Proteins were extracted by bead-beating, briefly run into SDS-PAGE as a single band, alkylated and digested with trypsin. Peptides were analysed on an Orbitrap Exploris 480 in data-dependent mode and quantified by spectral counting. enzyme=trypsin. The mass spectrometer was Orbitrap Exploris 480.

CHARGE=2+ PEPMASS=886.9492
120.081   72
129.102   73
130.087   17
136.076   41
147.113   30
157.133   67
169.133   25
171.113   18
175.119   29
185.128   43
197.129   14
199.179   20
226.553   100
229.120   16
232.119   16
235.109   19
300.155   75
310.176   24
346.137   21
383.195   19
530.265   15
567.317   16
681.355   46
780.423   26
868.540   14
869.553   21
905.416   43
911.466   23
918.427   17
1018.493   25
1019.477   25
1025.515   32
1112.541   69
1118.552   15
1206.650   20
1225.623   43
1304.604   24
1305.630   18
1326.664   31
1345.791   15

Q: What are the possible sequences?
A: AIDFTLSNMVNSGIYK
Assignment confidence: confident

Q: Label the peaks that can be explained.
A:
y1+: 147.113
y2+: 310.176
y5+: 567.317
y6+: 681.355
y7+: 780.423
y8+: 911.466
y9+: 1025.515
y10+: 1112.541
y11+: 1225.623
y12+: 1326.664
b2+: 185.128
b3+: 300.155
y1-H2O+: 129.102
y1-NH3+: 130.087
b5-H2O+: 530.265
a2+: 157.133
int(GI): 171.113
int(ID): 229.120
imm F: 120.081
imm Y: 136.076